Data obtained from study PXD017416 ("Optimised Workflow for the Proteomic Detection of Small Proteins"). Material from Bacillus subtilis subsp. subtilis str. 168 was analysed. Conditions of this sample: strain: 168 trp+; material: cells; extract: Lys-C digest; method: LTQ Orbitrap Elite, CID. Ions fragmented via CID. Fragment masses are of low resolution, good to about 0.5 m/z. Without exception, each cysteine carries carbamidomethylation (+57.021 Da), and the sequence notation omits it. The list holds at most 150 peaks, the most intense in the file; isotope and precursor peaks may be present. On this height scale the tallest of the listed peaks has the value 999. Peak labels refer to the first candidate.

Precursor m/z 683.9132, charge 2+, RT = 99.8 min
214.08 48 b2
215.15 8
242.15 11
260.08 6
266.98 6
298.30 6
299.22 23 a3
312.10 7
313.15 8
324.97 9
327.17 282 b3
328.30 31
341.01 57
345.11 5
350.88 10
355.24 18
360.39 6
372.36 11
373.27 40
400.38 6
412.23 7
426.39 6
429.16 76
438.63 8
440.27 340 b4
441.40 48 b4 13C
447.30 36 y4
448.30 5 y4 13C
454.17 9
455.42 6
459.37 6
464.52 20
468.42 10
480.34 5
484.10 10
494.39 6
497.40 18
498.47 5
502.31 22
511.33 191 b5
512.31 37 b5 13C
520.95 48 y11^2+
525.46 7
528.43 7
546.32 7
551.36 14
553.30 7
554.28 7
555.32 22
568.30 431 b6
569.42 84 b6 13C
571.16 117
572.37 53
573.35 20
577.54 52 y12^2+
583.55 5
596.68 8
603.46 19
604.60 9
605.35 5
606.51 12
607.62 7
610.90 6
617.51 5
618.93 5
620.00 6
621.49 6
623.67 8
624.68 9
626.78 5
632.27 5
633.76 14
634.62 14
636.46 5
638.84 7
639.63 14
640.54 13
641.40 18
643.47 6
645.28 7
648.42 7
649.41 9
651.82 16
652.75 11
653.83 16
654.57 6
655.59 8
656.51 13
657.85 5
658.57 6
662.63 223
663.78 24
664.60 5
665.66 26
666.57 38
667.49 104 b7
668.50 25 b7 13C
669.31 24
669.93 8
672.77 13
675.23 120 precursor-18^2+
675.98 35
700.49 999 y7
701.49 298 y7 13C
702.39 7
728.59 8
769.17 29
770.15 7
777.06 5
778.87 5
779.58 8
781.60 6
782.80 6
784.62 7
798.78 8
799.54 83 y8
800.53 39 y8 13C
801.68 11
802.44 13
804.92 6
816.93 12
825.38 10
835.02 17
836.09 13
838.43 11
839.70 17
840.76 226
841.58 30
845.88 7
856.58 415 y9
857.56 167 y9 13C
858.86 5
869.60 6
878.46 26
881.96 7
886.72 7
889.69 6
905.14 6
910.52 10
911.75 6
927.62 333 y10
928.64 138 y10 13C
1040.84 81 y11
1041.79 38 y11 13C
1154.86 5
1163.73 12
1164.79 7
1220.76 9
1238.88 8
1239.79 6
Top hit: [Carbamyl]-GILLAGVPGVSRGK (confidence 0.90)
Formula: C60H107N19O17 | Explained intensity: 69% | Cleavages seen: 7 of 13 | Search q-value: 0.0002 | Source protein: Alanine dehydrogenase (ald, Q08352) | Residues: 155-168 | Residues whose order the peaks leave open: G1-I2, P8-V10, S11-K14